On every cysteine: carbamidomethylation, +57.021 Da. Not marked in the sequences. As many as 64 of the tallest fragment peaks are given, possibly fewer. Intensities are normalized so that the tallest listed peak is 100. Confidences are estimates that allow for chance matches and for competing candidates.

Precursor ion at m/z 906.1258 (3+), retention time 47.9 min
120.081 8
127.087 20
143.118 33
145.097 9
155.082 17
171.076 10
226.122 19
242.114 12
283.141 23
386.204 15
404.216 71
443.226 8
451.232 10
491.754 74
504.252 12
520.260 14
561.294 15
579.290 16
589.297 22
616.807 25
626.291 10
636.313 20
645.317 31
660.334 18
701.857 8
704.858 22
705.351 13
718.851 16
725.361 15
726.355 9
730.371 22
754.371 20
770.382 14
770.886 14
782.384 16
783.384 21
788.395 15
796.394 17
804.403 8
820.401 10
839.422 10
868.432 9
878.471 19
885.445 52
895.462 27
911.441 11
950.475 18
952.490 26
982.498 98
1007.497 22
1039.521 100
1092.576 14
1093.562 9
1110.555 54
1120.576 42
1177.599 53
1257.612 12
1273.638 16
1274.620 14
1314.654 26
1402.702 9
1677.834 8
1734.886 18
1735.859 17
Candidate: no reliable match
Measured neutral mass: 2715.356 Da

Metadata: The study covers Anolis carolinensis and Pogona vitticeps. Conditions of this sample: material: back skin. For digestion, trypsin was used. Instrument used: Orbitrap Exploris 480. Fragmentation used: HCD.